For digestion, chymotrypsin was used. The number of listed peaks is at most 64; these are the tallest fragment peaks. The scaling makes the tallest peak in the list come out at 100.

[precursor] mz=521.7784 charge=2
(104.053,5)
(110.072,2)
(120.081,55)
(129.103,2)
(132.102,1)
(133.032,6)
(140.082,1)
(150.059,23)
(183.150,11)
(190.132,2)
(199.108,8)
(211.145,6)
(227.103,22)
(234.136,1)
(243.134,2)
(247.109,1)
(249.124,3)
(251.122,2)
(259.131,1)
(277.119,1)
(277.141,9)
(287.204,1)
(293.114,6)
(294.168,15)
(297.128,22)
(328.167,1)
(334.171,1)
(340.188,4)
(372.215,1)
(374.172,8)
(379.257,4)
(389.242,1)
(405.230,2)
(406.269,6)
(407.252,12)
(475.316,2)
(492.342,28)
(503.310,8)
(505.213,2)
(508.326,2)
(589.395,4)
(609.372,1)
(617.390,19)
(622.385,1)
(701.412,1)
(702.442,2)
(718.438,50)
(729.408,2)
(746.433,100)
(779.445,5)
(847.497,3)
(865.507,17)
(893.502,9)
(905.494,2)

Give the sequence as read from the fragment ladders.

With m/z 521.7784 and charge 2+, the precursor has a neutral mass of 1041.542 Da.

From the C-terminus, the y series, with water plus one proton (19.018) as its origin:
y1 150.059: +131.041 = M
y2 297.128: +147.069 = F
y(n) 905.494: +608.366 = a stretch that the mass alone does not identify
Subtracting the last y ion from MH+: 137.06 = H

b ladder, starting at 1.007 for a proton, read from the N-terminus:
b2 294.168: +293.161 = a gap consistent with H + R
b3 407.252: +113.084 = L/I
b5 617.390: +210.138 = a gap consistent with L/I + P
b6 746.433: +129.043 = E
b7 893.502: +147.069 = F
How far from the last b ion to MH+ minus water? 131.04 = M

Given the precursor mass, the b ion at 294.168 and the y ion at 905.494 break bonds that are 156.11 apart: R

The steps fix HRL[210.138]EFM, where a mass stands for residues that they leave open. L = Leu or Ile.

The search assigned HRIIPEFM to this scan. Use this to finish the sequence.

IP weighs 210.137, for the gap of 210.138.
Its calculated mass is 1041.543 Da, and the precursor gives 1041.542.

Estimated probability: 99%
Fragment ions:
  104.053 imm M
  110.072 imm H
  120.081 imm F
  150.059 y1
  183.150 int IP-CO
  199.108 int PE-CO
  211.145 int IP
  227.103 int PE
  249.124 int EF-CO
  277.119 int EF
  277.141 b2-NH3
  294.168 b2
  297.128 y2
  340.188 int IPE
  374.172 int PEF
  379.257 a3
  389.242 b3-H2O
  407.252 b3
  503.310 b4-NH3
  505.213 y4-H2O
  589.395 a5
  617.390 b5
  718.438 a6
  729.408 b6-NH3
  746.433 b6
  865.507 a7
  893.502 b7
  905.494 y7